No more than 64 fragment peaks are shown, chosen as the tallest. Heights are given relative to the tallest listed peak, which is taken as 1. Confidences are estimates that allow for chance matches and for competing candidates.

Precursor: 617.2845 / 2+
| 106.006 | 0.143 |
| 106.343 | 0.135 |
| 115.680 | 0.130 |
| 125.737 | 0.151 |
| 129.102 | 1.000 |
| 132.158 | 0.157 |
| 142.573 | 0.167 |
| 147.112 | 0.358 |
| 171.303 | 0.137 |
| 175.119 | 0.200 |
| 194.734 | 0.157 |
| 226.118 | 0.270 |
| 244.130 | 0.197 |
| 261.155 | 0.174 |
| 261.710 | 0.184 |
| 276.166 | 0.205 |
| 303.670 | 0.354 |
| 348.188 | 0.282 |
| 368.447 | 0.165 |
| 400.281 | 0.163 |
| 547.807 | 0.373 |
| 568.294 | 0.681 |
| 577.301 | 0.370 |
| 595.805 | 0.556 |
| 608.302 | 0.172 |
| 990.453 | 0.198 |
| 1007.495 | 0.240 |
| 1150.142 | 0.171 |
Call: unassigned

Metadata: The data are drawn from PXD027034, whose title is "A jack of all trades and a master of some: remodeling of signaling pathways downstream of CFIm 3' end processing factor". Biological source: Homo sapiens. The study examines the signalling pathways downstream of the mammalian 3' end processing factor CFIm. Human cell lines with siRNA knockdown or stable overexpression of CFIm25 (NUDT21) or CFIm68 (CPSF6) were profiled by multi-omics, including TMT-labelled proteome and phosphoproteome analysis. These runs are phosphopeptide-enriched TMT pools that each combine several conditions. Instrument for these spectra: Q Exactive HF.